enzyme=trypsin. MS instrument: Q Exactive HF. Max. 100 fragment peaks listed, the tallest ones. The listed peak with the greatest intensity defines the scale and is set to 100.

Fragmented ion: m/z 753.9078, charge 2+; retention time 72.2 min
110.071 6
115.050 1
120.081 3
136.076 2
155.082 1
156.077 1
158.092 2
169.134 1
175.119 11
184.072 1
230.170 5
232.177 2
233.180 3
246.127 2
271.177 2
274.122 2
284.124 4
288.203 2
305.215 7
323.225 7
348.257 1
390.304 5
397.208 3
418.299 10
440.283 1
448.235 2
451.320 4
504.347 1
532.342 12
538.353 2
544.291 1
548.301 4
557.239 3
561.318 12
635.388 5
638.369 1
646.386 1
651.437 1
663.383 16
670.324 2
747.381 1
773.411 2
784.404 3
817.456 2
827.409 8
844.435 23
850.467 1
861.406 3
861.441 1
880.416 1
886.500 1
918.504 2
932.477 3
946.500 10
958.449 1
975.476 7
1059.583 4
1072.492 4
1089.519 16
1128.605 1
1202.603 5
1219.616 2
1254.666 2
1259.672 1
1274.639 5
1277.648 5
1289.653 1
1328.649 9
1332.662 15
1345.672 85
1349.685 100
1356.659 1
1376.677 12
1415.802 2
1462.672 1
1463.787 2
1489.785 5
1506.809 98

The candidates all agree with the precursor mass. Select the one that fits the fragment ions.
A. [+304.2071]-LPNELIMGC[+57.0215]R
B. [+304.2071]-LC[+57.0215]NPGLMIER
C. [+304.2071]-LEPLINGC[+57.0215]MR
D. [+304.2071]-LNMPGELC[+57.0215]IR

The answer is D. Matched b and y ions by option: 3 for A, 3 for B, 3 for C and 15 for D.

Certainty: 99%
What each peak is: 175.119 [y(1)], 288.203 [y(2)], 448.235 [y(3)], 561.318 [y(4)], 747.381 [y(6)], 844.435 [y(7)], 975.476 [y(8)], 1089.519 [y(9)], 418.299 [b(1)], 532.342 [b(2)], 663.383 [b(3)], 817.456 [b(5)], 946.500 [b(6)], 1059.583 [b(7)], 1219.616 [b(8)], 158.092 [y(1)-NH3], 271.177 [y(2)-NH3], 544.291 [y(4)-NH3], 827.409 [y(7)-NH3], 958.449 [y(8)-NH3], 1072.492 [y(9)-NH3], 390.304 [a(1)], 504.347 [a(2)], 635.388 [a(3)], 918.504 [a(6)], 1506.809 [prec], 284.124 [internal PGE], 397.208 [internal PGEL], 557.239 [internal PGELC[+57.0215]], 670.324 [internal PGELC[+57.0215]I], 305.215 [cleaved tag]